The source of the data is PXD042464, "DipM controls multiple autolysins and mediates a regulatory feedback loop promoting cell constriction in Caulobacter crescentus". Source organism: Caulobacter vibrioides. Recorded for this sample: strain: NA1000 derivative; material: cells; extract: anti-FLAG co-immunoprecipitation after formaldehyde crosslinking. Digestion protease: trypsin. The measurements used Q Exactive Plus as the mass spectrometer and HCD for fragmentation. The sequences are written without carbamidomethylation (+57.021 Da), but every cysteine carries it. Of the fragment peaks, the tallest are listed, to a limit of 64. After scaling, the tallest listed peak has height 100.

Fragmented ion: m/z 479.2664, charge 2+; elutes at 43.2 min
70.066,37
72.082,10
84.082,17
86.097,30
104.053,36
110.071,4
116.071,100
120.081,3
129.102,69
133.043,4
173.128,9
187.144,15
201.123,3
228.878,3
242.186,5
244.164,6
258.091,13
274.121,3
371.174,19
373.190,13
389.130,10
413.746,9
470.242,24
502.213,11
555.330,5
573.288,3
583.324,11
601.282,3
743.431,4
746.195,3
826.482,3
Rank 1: MPCIVLKP (confidence 0.99)
Modifications: only the fixed ones
Chemical formula: C43H76N10O10S2
Precursor error: -0.5 ppm
Matched intensity: 76%
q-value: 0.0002
Protein match: D-alanyl-D-alanine serine-type carboxypeptidase CrbA (crbA, A0A0H3C8K5)
Taxon: Caulobacter vibrioides
Neutral mass: 956.518 Da
Identified fragments: y1+ (116.071), P immonium (70.066), M immonium (104.053), L/I immonium (86.097), internal PCIV (470.242), internal PCI (371.174), K-NH3 immonium (84.082), internal PC (258.091), internal CIV (373.190), internal PCIVL (583.324), b4+ (502.213), V immonium (72.082), b3+ (389.130), y7++ (413.746), y2+ (244.164), internal LK (242.186), C(cam) immonium (133.043), y7+ (826.482), b5+ (601.282), a5+ (573.288), internal CI (274.121)